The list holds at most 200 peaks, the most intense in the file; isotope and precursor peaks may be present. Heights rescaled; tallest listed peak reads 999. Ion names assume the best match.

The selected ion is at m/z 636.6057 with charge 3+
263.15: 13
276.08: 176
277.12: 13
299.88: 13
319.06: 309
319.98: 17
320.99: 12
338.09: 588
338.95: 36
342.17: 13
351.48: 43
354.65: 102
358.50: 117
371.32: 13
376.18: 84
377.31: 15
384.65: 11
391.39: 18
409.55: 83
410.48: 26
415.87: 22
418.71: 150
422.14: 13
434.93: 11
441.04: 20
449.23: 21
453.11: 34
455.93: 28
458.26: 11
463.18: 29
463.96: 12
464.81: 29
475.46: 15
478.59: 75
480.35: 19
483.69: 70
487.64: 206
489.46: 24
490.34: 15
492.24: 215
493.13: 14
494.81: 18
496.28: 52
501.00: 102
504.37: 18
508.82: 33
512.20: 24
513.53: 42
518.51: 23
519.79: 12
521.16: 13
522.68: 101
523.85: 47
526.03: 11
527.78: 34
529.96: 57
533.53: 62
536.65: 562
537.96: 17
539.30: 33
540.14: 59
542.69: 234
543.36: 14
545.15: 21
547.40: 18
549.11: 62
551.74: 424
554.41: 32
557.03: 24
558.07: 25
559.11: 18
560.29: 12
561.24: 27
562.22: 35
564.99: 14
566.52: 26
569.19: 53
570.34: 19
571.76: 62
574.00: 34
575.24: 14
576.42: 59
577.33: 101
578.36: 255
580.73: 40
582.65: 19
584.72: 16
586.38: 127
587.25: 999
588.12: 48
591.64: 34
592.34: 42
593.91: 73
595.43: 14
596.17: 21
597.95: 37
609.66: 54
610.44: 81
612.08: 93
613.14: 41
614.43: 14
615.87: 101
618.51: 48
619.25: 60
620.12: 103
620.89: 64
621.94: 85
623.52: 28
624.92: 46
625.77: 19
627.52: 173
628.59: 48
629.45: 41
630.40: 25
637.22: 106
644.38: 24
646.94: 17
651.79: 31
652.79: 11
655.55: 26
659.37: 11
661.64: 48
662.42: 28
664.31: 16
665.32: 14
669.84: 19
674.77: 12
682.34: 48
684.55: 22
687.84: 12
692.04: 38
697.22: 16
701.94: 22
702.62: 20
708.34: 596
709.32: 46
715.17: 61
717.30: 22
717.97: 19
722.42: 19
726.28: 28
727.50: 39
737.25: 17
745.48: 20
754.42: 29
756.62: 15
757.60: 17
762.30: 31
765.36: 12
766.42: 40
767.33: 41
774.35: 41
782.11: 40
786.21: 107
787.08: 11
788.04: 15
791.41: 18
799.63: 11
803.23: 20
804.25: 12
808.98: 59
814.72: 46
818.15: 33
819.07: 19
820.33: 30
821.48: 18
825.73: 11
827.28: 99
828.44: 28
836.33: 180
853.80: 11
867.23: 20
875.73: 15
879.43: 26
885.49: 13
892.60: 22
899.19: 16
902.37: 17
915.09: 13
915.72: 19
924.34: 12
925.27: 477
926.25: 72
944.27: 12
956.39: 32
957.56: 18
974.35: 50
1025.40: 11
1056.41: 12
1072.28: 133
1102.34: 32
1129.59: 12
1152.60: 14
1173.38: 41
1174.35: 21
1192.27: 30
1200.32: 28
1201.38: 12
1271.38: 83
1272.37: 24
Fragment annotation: 319.06 = y5^2, 338.09 = y2, 354.65 = y6^2, 418.71 = y7^2, 453.11 = y3, 487.64 = b6-H3PO4^2, 492.24 = y8^2, 536.65 = b6^2, 540.14 = y4, 551.74 = b7-H3PO4^2, 587.25 = b8-H3PO4^2, 620.12 = y5-NH3, 708.34 = y6, 762.30 = b4, 786.21 = b11^2, 827.28 = b5-H3PO4, 828.44 = b5-H3PO4 13C, 836.33 = y7, 925.27 = b5, 926.25 = b5 13C, 974.35 = b6-H3PO4, 1072.28 = b6, 1200.32 = b7, 1201.38 = b7 13C, 1271.38 = b8, 1272.37 = b8 13C
Ranking:
#1 (+229.16)-YSS(+79.97)DYFQAPSDYR (0.50)
#2 (+229.16)-YS(+79.97)SDYFQAPSDYR (0.45)
Source protein: Galectin-3-binding protein (LGALS3BP, Q08380)
Organism: Homo sapiens
Neutral mass: 1906.795 Da

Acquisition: The analysed material came from Homo sapiens. Sample details: material: liver biopsy; clinical group: chronic hepatitis C virus infection; treatment: before and after direct-acting antiviral therapy mixed in TMT plex. The mass spectrometer was Orbitrap Fusion. Expect fragment mass errors of up to 0.5 m/z.